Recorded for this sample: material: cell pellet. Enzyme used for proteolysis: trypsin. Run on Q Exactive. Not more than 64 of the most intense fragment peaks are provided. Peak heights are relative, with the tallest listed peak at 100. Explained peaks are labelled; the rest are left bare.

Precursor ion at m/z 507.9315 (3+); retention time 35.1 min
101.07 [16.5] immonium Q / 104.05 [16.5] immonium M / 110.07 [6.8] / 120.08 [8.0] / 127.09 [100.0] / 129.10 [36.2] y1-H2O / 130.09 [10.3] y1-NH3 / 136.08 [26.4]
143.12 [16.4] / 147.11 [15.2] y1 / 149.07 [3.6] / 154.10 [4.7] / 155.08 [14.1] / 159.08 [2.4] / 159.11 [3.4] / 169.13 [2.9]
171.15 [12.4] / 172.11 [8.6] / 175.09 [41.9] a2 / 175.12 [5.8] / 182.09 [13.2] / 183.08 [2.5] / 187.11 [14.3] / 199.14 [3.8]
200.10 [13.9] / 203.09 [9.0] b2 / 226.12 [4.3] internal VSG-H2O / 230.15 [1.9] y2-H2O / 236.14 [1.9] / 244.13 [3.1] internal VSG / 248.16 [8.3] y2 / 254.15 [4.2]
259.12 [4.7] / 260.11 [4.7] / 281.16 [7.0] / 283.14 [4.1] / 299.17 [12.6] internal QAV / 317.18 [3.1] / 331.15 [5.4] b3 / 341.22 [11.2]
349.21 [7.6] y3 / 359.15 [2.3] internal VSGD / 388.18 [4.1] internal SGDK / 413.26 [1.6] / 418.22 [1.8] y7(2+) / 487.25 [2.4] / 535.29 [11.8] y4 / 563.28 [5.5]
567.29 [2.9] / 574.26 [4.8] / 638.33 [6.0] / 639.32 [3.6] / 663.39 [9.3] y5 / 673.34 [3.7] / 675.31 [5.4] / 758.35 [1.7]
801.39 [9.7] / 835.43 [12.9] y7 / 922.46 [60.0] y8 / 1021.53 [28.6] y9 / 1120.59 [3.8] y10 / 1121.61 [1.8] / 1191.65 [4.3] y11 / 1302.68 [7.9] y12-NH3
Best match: AMQAVVSGDKWTTK
ID confidence: almost certain
Modifications: none | Elemental formula: C66H108N18O21S | Theoretical neutral mass: 1520.7657 Da | Precursor error: +4.6 ppm | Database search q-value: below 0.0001 | Neutral mass: 1520.773 Da